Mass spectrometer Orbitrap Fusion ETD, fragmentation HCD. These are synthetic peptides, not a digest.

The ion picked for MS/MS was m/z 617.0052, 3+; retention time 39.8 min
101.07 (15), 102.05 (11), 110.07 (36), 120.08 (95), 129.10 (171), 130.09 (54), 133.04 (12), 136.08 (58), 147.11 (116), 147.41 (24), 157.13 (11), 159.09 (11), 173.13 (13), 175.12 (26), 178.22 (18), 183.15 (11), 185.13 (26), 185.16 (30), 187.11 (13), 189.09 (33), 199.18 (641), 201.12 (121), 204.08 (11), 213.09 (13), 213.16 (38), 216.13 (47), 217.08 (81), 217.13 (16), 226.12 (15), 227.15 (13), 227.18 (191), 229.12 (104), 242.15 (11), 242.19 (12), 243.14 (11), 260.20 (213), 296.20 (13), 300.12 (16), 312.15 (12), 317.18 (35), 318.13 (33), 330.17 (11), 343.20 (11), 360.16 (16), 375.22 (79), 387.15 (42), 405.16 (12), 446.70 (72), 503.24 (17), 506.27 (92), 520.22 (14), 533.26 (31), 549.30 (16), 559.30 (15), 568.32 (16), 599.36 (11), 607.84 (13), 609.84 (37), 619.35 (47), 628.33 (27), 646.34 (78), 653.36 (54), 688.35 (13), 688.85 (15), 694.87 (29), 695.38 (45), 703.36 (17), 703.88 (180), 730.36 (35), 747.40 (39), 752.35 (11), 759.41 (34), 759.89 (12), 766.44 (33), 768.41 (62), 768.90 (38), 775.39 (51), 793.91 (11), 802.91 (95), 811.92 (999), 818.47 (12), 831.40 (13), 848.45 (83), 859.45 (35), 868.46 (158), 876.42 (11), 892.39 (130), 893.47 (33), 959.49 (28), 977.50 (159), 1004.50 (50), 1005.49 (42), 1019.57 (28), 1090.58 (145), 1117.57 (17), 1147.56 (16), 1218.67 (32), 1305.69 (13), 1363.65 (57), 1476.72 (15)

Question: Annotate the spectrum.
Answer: y1 (147.11), y2 (260.20), y3 (375.22), y4 (506.27), y5 (619.35), y6 (747.40), y7 (848.45), y8 (977.50), y9 (1090.58), y10 (1218.67), y10(2+) (609.84), y11(2+) (653.36), y12(2+) (703.88), y13(2+) (768.41), y14(2+) (811.92), y15(2+) (868.46), b2 (227.18), y1-H2O (129.10), y1-NH3 (130.09), y2-H2O (242.19), y8-H2O (959.49), y12-H2O(2+) (694.87), y13-NH3(2+) (759.89), y14-H2O(2+) (802.91), y15-H2O(2+) (859.45), b3-H2O (296.20), a2 (199.18), int(IS-CO) (173.13), int(TS) (189.09), int(IS) (201.12), int(SK) (216.13), int(SE) (217.08), int(DI) (229.12), int(QI) (242.15), int(IE) (243.14), int(SET-H2O) (300.12), int(ISE-H2O) (312.15), int(TSK) (317.18), int(SET) (318.13), int(ISE) (330.17), int(TQI) (343.20), int(IMD) (360.16), int(SETS) (405.16), imm Q (101.07), imm E (102.05), int(SK)+i (217.13), y12-H2O(2+)+i (695.38), y13(2+)+i (768.90)

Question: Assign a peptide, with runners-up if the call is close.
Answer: IISETSKIETQIMDIK - 99%

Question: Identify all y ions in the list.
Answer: y1, y2, y3, y4, y5, y6, y7, y8, y9, y10, y11, y12, y13, y14 and y15.

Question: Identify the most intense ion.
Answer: Ion: y14(2+). m/z: 811.92. Corresponds to the last 14 residues (SETSKIETQIMDIK), charge 2+.